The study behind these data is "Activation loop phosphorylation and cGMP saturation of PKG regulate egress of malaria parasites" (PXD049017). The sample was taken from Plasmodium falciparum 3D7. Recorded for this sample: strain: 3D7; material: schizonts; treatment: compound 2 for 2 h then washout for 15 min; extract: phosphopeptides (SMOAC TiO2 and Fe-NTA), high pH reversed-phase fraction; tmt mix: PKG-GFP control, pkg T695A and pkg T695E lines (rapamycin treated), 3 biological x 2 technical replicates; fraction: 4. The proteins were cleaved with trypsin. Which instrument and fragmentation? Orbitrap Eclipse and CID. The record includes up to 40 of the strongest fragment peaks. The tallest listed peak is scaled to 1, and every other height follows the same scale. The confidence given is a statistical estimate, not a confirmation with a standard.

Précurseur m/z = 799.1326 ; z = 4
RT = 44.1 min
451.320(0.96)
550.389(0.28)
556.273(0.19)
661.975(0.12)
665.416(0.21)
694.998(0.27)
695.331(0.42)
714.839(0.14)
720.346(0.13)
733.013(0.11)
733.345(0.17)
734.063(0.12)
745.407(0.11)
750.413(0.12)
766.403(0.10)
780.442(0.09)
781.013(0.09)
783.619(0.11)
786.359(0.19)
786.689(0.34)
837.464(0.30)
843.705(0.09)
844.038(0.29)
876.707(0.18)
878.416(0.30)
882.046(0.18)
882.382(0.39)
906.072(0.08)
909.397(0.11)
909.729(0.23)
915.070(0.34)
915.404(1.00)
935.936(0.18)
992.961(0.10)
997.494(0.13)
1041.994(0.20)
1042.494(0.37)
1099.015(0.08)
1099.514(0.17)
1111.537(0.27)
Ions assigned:
m/z 451.320: y1 +K[TMTpro]
m/z 550.389: y2 +V
m/z 665.416: y3 +D
m/z 780.442: y4 +D
m/z 837.464: y5 +G
m/z 997.494: y6 +C[Carbamidomethyl]
m/z 1111.537: y7 +N
m/z 556.273: y7(2+)
m/z 714.839: b9(2+)
m/z 878.416: b12(2+) +NNV
m/z 661.975: b14(3+) +NN
m/z 1041.994: b15(2+) +V
m/z 694.998: b15(3+)
m/z 1099.015: b16(2+) +N
m/z 733.013: b16(3+)
m/z 786.359: b17(3+) +C[Carbamidomethyl]
m/z 843.705: b19(3+) +GD
m/z 882.046: b20(3+) +D
m/z 915.070: b21(3+) +V
m/z 695.331: b15(3+)+i
m/z 733.345: b16(3+)+i
m/z 786.689: b17(3+)+i
m/z 882.382: b20(3+)+i
m/z 915.404: b21(3+)+i
m/z 1042.494: b15(2+)+i
m/z 1099.514: b16(2+)+i
Possible sequences:
#1 [TMTpro]-NNIHHS[Phospho]NNINNVNNVNC[Carbamidomethyl]GDDVK[TMTpro] [90%]
Molecular formula: C115[13C]14H208N39[15N]4O47PS
Theoretical neutral mass: 3192.5017 Da
Mass error: -0.1 ppm
Backbone bonds with an ion: 10 of 21
Measured neutral mass: 3192.501 Da